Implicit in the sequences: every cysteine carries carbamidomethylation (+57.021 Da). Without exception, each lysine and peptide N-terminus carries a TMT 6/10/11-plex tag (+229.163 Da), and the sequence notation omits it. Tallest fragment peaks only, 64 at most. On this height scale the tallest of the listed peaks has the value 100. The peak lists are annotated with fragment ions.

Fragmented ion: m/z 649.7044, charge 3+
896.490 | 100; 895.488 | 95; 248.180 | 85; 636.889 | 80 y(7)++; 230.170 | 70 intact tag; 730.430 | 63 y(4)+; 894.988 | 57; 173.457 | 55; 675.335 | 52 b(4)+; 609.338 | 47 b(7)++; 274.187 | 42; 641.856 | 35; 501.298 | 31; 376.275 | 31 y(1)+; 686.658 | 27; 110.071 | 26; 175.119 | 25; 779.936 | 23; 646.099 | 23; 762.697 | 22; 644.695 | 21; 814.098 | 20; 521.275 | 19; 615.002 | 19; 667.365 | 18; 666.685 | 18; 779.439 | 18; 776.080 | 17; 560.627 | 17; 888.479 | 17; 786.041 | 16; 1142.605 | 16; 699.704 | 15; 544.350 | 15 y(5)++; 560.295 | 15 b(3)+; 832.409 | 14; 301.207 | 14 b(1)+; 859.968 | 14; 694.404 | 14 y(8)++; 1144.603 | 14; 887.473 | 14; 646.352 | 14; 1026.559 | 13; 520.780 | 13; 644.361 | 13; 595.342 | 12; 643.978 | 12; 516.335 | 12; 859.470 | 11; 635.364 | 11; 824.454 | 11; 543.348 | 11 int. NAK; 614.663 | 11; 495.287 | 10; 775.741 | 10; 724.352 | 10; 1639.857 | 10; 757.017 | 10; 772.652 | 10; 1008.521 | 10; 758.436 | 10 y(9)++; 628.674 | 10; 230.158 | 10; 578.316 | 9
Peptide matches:
* AMQN(deam)NAKPEQK (98%)
Mods: deamidation on N4
Chemical formula: C75[13C]12H146N19[15N]3O25S
Monoisotopic mass: 1946.0864 Da
Explained intensity: 26%
Backbone bonds with an ion: 7 of 10
From protein: Proteasomal ubiquitin receptor ADRM1 (ADRM1, Q16186)
Location: 380-390

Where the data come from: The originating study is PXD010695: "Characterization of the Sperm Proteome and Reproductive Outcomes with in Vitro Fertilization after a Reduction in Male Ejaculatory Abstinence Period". The sample analysed here came from Homo sapiens. Sample details: material: sperm from semen; clinical group: normal. Cleavage enzyme: trypsin. The spectra come from Orbitrap Fusion, and fragmentation was by HCD.